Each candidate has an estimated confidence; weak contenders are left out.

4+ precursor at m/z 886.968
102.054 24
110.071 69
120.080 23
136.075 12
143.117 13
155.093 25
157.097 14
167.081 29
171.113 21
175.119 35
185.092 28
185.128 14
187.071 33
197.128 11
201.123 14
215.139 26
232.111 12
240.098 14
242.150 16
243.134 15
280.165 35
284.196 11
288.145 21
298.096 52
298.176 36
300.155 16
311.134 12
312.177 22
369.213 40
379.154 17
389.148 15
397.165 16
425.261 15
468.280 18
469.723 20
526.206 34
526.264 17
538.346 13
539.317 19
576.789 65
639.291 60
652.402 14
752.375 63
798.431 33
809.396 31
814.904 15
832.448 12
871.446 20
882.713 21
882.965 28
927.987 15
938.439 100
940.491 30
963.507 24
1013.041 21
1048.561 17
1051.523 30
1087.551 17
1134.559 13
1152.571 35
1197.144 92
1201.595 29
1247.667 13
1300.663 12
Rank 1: HC(cam)VELLGELTPSLAVALLEQAVNFGSEELLHR
Match probability: 99%
PTMs: carbamidomethylation on C2 | Formula: C157H254N42O49S | Calculated monoisotopic mass: 3543.8396 Da | Bond coverage: 23 of 31 | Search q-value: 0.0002 | From protein: Bm11028 (Bm11028, A0A0H5SR87) | Protein positions: 271-302 | Organism: Brugia malayi | Order not fixed by the main ion series: H1-C2, P11-L13, E19-A21, G25-E28
Assigned peaks: y(1) at 175.119 | y(2) at 312.177 | y(3) at 425.261 | y(4) at 538.346 | y(8) at 940.491 | y(9) at 1087.551 | y(10) at 1201.595 | y(11) at 1300.663 | y(14)++ at 814.904 | y(15)++ at 871.446 | y(16)++ at 927.987 | y(17)++ at 963.507 | y(18)++ at 1013.041 | y(19)++ at 1048.561 | y(22)++ at 1197.144 | y(22)+++ at 798.431 | y(23)++ at 1247.667 | b(2) at 298.096 | b(3) at 397.165 | b(4) at 526.206 | b(5) at 639.291 | b(6) at 752.375 | b(7) at 809.396 | b(8) at 938.439 | b(8)++ at 469.723 | b(9) at 1051.523 | b(9)++ at 526.264 | b(10) at 1152.571 | b(10)++ at 576.789 | b(3)-H2O at 379.154 | b(10)-H2O at 1134.559 | parent-NH3++++ at 882.713 | internal LG-CO at 143.117 | internal PS-CO at 157.097 | internal PS-H2O at 167.081 | internal LG at 171.113 | internal PS at 185.092 | internal LA at 185.128 | internal GE at 187.071 | internal LT-H2O at 197.128 | internal SL at 201.123 | internal LT at 215.139 | internal AVA at 242.150 | internal EL at 243.134 | internal PSL-H2O at 280.165 | internal LLG at 284.196 | internal PSL at 298.176 | internal LGE at 300.155 | internal PSLA at 369.213 | internal C(cam)VE at 389.148 | internal PSLAV at 468.280 | internal PSLAVA at 539.317 | Imm-E at 102.054 | Imm-H at 110.071 | Imm-F at 120.080 | parent-NH3++++ isotope at 882.965

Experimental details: Derived from Brugia malayi. Sample conditions: material: microfilariae; time: microfilariae; treatment: PNGase F deglycosylation in 18O water; extract: total tryptic peptides (no enrichment). The digest was prepared with trypsin. Instrument = Q Exactive; fragmentation = HCD.